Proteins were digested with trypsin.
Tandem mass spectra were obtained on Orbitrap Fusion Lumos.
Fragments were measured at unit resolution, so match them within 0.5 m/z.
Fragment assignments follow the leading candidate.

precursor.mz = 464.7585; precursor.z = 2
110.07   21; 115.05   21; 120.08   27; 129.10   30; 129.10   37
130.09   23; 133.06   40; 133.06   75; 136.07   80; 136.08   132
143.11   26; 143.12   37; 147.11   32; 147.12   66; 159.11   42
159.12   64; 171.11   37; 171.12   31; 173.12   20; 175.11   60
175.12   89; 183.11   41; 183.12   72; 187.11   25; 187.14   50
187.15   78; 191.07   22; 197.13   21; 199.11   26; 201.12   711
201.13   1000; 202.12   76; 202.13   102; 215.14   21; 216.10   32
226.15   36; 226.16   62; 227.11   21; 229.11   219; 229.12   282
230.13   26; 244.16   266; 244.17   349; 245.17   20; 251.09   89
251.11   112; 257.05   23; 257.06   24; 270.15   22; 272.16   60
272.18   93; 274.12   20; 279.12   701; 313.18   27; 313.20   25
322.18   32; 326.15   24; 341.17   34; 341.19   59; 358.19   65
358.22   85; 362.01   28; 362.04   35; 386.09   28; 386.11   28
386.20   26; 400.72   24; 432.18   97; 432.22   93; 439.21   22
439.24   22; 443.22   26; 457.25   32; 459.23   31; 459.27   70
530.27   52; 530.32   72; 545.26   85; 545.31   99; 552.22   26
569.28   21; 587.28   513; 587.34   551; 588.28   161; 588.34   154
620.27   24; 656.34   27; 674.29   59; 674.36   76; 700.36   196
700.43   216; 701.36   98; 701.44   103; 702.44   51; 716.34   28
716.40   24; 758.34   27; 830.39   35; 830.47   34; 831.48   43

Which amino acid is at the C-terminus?
Lysine, symbol K.

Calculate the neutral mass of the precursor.
Using (m/z − 1.00728) × 2, the mass is 927.502 Da.

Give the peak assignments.
y1 (147.12), y2 (244.17), y3 (358.22), y4 (459.27), y5 (530.32), y6 (587.34), y7 (700.43), b2 (229.12), y1-H2O (129.10), y2-H2O (226.16), y3-NH3 (341.19), y6-H2O (569.28), a2 (201.13), y6 iso1 (588.28), y7 iso1 (701.36)

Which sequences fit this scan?
DLLGATNPK
Probability correct: 0.99

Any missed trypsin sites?
None.